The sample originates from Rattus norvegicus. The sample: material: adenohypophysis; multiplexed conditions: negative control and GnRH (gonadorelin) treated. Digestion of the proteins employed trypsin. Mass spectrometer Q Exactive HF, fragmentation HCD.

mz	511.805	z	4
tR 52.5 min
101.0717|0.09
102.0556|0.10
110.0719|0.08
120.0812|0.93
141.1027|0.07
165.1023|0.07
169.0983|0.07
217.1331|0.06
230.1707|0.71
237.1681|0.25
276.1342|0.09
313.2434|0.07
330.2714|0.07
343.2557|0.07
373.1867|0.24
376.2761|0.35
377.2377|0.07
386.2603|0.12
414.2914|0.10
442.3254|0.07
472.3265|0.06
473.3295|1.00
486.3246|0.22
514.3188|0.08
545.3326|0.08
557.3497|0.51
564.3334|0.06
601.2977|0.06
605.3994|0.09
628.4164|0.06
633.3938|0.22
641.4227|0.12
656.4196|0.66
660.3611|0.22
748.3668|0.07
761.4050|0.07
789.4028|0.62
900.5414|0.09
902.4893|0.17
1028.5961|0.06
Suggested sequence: [TMT6plex]-LVDVPFQVEFPAPK[TMT6plex]
P(correct): 99%
Next best: none
Modified residues: a TMT 6/10/11-plex tag on the N-terminus and a TMT 6/10/11-plex tag on K14; Molecular formula: C93[13C]8H156N18[15N]2O24; Theoretical neutral mass: 2043.1810 Da; Matched intensity: 68%; Cleavages seen: 9 of 13; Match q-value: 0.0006; Protein match: Amyloid beta precursor protein binding family B member 1 (Apbb1, P46933); Protein positions: 524-537; Stretches of unproven order: P5-F6, V8-F10, P11-A12
Ions assigned: 101.0717 [immonium Q], 102.0556 [immonium E], 120.0812 [immonium F], 141.1027 [internal PA-CO], 169.0983 [internal PA], 230.1707 [intact tag], 237.1681 [y2++], 276.1342 [internal FQ], 343.2557 [b1], 373.1867 [internal PFQ], 376.2761 [y1], 442.3254 [b2], 473.3295 [y2], 557.3497 [b3], 601.2977 [internal PFQVE], 641.4227 [y4], 656.4196 [b4], 748.3668 [internal PFQVEF], 900.5414 [b6], 1028.5961 [b7]